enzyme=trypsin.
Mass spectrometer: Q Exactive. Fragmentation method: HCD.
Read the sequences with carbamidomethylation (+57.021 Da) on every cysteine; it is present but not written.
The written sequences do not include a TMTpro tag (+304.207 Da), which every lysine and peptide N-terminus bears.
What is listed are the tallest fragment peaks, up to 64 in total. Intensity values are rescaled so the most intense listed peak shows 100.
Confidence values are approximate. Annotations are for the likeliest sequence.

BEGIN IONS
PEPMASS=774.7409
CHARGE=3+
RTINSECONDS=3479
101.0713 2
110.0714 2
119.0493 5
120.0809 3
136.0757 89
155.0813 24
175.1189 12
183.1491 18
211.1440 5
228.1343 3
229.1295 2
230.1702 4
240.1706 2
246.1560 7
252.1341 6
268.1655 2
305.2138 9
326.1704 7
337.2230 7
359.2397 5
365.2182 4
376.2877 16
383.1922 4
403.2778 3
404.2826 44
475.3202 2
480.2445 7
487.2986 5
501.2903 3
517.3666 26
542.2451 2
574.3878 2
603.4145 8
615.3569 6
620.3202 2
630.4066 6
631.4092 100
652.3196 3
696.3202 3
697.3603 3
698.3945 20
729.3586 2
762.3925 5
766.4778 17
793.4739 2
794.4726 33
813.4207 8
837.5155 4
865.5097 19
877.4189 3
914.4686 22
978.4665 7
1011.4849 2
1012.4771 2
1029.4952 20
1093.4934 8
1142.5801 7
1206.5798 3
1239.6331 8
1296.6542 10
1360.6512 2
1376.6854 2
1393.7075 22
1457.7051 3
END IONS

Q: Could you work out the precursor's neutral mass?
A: 2321.201 Da, where the mass equals 3 times (m/z − 1.00728).

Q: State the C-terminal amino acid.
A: R (arginine).

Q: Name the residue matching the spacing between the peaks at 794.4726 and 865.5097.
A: The observed gap, 71.0371, agrees with the residue mass of alanine (A), 71.0371.

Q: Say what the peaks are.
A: 101.0713 [Q immonium] | 136.0757 [Y immonium] | 155.0813 [int. PG] | 175.1189 [y1] | 183.1491 [int. PL-CO] | 211.1440 [int. PL] | 228.1343 [int. LN] | 229.1295 [y2-NH3] | 246.1560 [y2] | 252.1341 [int. PGP] | 268.1655 [int. GPL] | 305.2138 [cleaved tag] | 326.1704 [int. PLD] | 359.2397 [y3] | 365.2182 [int. PGPL] | 376.2877 [a1] | 383.1922 [int. GPLD] | 404.2826 [b1] | 480.2445 [int. PGPLD] | 487.2986 [y4] | 517.3666 [b2] | 542.2451 [int. PLDTD] | 603.4145 [a3] | 615.3569 [y5] | 620.3202 [y11-CH4SO(2+)] | 631.4092 [b3] | 652.3196 [y11(2+)] | 697.3603 [y13-CH4SO(2+)] | 698.3945 [y6-CH4SO] | 729.3586 [y13(2+)] | 762.3925 [y6] | 766.4778 [a4] | 794.4726 [b4] | 813.4207 [y7-CH4SO] | 837.5155 [a5] | 865.5097 [b5] | 877.4189 [y7] | 914.4686 [y8-CH4SO] | 978.4665 [y8] | 1029.4952 [y9-CH4SO] | 1093.4934 [y9] | 1142.5801 [y10-CH4SO] | 1206.5798 [y10] | 1239.6331 [y11-CH4SO] | 1296.6542 [y12-CH4SO] | 1360.6512 [y12] | 1393.7075 [y13-CH4SO] | 1457.7051 [y13]

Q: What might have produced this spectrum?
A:
1) VLNYAPGPLDTDM(+15.99)QQLAR - secure

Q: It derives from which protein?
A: Sepiapterin reductase (SPR, P35270), residues 193 to 210.

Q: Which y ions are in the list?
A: y1, y2, y3, y4, y5, y6, y7, y8, y9, y10, y11, y12 and y13.